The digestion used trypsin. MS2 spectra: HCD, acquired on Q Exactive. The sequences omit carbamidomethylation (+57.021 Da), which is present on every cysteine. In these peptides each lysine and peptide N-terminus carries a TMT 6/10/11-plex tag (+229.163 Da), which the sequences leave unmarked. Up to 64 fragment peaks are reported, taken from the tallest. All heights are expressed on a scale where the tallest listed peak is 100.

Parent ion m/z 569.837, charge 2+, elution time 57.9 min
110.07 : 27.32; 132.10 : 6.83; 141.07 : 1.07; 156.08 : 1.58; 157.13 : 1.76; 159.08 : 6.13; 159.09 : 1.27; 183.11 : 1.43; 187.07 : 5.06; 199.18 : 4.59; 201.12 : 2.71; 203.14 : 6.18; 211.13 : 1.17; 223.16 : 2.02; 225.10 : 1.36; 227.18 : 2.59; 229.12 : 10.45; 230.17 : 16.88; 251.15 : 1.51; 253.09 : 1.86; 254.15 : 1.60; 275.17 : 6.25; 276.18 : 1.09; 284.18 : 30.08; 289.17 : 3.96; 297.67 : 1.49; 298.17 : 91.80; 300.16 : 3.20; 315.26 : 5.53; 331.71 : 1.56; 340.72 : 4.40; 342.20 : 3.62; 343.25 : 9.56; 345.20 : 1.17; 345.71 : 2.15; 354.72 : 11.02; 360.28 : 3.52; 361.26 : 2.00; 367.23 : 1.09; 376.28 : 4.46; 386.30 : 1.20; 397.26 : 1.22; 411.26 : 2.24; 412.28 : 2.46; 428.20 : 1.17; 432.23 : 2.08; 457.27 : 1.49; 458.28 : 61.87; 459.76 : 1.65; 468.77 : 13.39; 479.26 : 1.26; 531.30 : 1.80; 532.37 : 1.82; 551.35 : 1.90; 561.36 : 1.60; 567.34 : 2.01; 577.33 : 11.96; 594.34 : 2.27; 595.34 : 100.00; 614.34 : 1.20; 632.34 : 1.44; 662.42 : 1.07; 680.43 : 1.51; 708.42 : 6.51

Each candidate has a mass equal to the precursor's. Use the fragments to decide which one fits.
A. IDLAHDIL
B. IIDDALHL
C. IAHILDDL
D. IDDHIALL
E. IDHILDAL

The answer is E, IDHILDAL. Counting the matched b and y ions gives 3 for A, 2 for B, 3 for C, 3 for D and 9 for E.

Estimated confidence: high
Labelled peaks:
595.34 → b3
458.28 → b2
110.07 → immonium H
230.17 → cleaved tag
468.77 → b6++
577.33 → b3-H2O
354.72 → b4++
229.12 → int. LD
343.25 → b1
132.10 → y1
708.42 → b4
203.14 → y2
159.08 → int. DA-CO
315.26 → a1
187.07 → int. DA
199.18 → int. IL-CO
342.20 → int. ILD
300.16 → y3-H2O
201.12 → int. LD-CO
227.18 → int. IL
411.26 → b5++
345.71 → b4-H2O++
223.16 → int. HI-CO
567.34 → a3
253.09 → int. DH
459.76 → b6-H2O++
251.15 → int. HI
680.43 → a4
225.10 → int. DH-CO
479.26 → int. DHIL